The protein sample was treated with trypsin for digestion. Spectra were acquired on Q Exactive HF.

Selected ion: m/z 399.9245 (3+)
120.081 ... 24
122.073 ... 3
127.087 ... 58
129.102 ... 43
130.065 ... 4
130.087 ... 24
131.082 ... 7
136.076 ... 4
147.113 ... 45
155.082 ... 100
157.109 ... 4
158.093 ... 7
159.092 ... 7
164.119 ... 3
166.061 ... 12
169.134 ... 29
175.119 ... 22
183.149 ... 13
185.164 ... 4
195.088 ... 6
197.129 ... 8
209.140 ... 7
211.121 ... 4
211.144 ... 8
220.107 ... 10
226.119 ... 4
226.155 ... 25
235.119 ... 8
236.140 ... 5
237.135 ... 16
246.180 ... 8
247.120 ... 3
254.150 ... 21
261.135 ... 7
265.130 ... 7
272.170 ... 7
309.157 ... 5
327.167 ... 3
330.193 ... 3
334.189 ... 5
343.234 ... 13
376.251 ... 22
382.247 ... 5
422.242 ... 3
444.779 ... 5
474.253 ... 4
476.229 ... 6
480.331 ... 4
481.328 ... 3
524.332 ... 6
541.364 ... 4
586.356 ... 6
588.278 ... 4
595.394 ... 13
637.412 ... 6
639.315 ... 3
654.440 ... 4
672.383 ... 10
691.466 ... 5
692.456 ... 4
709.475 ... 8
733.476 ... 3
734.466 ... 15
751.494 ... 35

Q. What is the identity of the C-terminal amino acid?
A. R = arginine.

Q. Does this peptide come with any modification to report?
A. No modification to report.

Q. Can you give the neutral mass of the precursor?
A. It comes to 1196.752 Da, via (m/z − 1.00728) × 3.

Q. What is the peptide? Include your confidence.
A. IPVHPIIRPR
Est. probability: 99%

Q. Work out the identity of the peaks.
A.
175.119 y1
272.170 y2
654.440 y5
751.494 y6
376.251 y6++
444.779 y7++
211.144 b2
157.109 y1-H2O
158.093 y1-NH3
524.332 y4-NH3
637.412 y5-NH3
734.466 y6-NH3
183.149 a2

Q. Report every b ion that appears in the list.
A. b2.

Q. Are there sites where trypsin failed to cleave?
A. Missed sites: 0.